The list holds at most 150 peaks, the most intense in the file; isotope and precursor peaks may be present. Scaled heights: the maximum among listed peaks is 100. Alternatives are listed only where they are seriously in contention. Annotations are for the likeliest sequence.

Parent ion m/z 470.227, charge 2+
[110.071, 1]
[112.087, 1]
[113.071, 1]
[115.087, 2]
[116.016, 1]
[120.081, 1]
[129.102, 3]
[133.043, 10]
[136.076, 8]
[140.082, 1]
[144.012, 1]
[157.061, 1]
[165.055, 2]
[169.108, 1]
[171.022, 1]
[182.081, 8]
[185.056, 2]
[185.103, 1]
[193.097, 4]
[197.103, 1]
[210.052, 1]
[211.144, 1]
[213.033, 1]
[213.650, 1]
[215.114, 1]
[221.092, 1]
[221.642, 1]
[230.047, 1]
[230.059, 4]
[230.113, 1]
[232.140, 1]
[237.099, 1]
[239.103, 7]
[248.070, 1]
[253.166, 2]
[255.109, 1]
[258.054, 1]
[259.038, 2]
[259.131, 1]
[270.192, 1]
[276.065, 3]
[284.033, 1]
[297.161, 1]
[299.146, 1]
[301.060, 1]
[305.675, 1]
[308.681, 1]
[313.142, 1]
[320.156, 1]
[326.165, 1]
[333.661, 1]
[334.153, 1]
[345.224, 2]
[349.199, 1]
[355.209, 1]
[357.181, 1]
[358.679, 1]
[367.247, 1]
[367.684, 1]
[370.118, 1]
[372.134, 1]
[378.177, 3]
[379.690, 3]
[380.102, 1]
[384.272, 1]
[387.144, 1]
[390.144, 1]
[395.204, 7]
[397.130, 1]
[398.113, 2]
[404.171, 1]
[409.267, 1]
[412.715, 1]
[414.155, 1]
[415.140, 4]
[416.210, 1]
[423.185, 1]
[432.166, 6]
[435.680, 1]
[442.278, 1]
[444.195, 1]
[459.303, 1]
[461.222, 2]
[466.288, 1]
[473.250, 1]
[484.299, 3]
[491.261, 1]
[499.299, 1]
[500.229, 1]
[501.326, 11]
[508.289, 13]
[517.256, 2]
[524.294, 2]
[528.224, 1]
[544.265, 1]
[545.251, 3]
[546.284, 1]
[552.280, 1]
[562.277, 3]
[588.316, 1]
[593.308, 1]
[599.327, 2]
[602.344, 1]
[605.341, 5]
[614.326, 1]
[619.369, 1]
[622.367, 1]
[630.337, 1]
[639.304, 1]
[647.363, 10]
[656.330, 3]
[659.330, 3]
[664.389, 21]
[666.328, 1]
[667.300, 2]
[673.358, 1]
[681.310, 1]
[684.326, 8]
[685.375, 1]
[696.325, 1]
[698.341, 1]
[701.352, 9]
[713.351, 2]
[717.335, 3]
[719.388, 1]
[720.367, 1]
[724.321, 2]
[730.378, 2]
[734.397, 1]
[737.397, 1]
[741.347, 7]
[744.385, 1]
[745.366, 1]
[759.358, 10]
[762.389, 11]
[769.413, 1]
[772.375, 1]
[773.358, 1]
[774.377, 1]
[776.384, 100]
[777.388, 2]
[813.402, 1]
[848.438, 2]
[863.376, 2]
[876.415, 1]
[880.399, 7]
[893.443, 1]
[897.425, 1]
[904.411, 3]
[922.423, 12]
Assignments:
| m/z | ion |
|---|---|
| 112.087 | R-NH3 immonium |
| 133.043 | a1 |
| 136.076 | Y immonium |
| 182.081 | y1 |
| 221.092 | y2-H2O |
| 239.103 | y2 |
| 248.070 | a2 |
| 258.054 | b2-H2O |
| 276.065 | b2 |
| 378.177 | y3-NH3 |
| 379.690 | b6(2+) |
| 395.204 | y3 |
| 404.171 | a3 |
| 414.155 | b3-H2O |
| 415.140 | b3-NH3 |
| 432.166 | b3 |
| 461.222 | p-H2O(2+) |
| 491.261 | y4-NH3 |
| 508.289 | y4 |
| 517.256 | a4 |
| 528.224 | b4-NH3 |
| 545.251 | b4 |
| 647.363 | y5-NH3 |
| 664.389 | y5 |
| 673.358 | a5 |
| 684.326 | b5-NH3 |
| 701.352 | b5 |
| 741.347 | b6-NH3 |
| 762.389 | y6-NH3 |
Proposed peptides: {"C[Carbamidomethyl]DRLRGY": "99%"}
Mods: carbamidomethylation on C1; Theoretical neutral mass: 938.4392 Da; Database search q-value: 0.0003; Taxon: Caenorhabditis elegans; Residues whose order the peaks leave open: C1-D2

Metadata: Organism of origin: Caenorhabditis elegans. Recorded for this sample: strain: syp-4::ha(ie29); gfp::cosa-1(meIs8); genotype: HA-tagged SYP-4, GFP-tagged COSA-1; material: meiotic nuclei from germline; time: young adult (48 hours after L1); medium: peptone-enriched nematode growth medium with E. coli OP50; treatment: bait: anti-HA antibody (SYP-4::HA); extract: anti-HA immunoprecipitation, in-gel digestion. The proteins underwent chymotrypsin digestion.